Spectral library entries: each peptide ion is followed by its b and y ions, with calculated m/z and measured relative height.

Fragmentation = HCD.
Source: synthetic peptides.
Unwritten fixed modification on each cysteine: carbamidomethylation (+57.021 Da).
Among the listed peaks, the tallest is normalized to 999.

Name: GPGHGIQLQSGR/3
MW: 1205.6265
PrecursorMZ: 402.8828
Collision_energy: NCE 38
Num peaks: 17
155.081 75 b2
160.090 19 y3^2
175.085 16 b4^2
175.119 362 y1
232.140 208 y2
260.137 68 b6^2
319.172 999 y3
324.167 38 b7^2
349.162 230 b4
406.183 124 b5
447.231 728 y4
519.267 209 b6
560.315 380 y5
647.326 191 b7
688.374 34 y6
760.410 30 b8
858.479 27 y8

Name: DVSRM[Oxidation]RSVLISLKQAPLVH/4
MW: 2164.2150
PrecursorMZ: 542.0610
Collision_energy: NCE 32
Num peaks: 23
156.077 999 y1
233.145 86 y4^2
255.145 122 y2
332.692 22 y6^2
368.229 26 y3
381.190 22 b6^2
396.740 47 y7^2
424.706 16 b7^2
465.282 279 y4
530.782 37 b9^2
536.319 186 y5
543.975 116 b14^3
567.654 121 b15^3
587.324 55 b10^2
600.005 25 b16^3
630.840 241 b11^2
637.700 60 b17^3
664.378 154 y6
670.722 65 b18^3
687.382 374 b12^2
751.430 243 b13^2
792.473 27 y7
850.977 27 b15^2

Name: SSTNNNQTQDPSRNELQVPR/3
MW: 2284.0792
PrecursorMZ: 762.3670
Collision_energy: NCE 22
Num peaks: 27
175.071 63 b2
272.172 83 y2
371.240 36 y3
390.162 78 b4
499.299 80 y4
504.205 93 b5
549.804 29 y9^2
598.331 999 y10^2
612.383 106 y5
618.248 71 b6
655.844 525 y11^2
715.816 39 b13^2
719.873 363 y12^2
746.306 101 b7
770.397 844 y13^2
834.427 401 y14^2
837.359 35 b15^2
847.354 28 b8
855.468 67 y7
891.448 525 y15^2
893.901 24 b16^2
948.470 633 y16^2
975.413 31 b9
1005.491 201 y17^2
1055.991 76 b19^2
1056.015 76 y18^2
1090.440 110 b10

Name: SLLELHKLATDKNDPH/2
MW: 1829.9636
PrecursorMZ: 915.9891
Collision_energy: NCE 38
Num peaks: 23
156.077 999 y1
201.123 297 b2
253.130 816 y2
314.207 161 b3
368.156 26 y3
443.250 171 b4
482.199 45 y4
556.334 43 b5
610.294 61 y5
638.326 22 y11^2
675.393 18 b12^2
693.393 83 b6
725.321 30 y6
821.488 113 b7
826.369 31 y7
897.406 37 y8
934.572 50 b8
1005.609 34 b9
1010.490 56 y9
1138.585 47 y10
1221.684 20 b11
1275.644 19 y11
1578.849 27 b14

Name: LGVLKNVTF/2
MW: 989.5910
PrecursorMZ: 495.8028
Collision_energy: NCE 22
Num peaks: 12
166.086 999 y1
171.113 81 b2
267.134 215 y2
270.181 135 b3
383.265 71 b4
410.750 57 y7^2
413.263 182 b8^2
608.340 133 y5
721.424 194 y6
724.472 257 b7
825.519 381 b8
877.514 188 y8

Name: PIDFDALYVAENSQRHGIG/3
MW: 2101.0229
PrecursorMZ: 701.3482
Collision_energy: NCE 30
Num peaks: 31
189.123 32 y2
211.144 404 b2
326.171 421 b3
334.185 37 y6^2
383.204 102 y4
434.723 42 y8^2
473.239 51 b4
499.244 52 y9^2
534.763 104 y10^2
539.305 88 y5
584.297 107 y11^2
588.266 128 b5
659.304 143 b6
665.829 209 y12^2
667.363 114 y6
722.371 119 y13^2
754.395 172 y7
757.889 193 y14^2
772.388 175 b7
815.403 153 y15^2
868.438 233 y8
888.937 186 y16^2
935.451 141 b8
946.450 999 y17^2
997.481 258 y9
1002.992 275 y18^2
1034.519 43 b9
1068.518 526 y10
1167.587 245 y11
1330.650 201 y12
1443.734 45 y13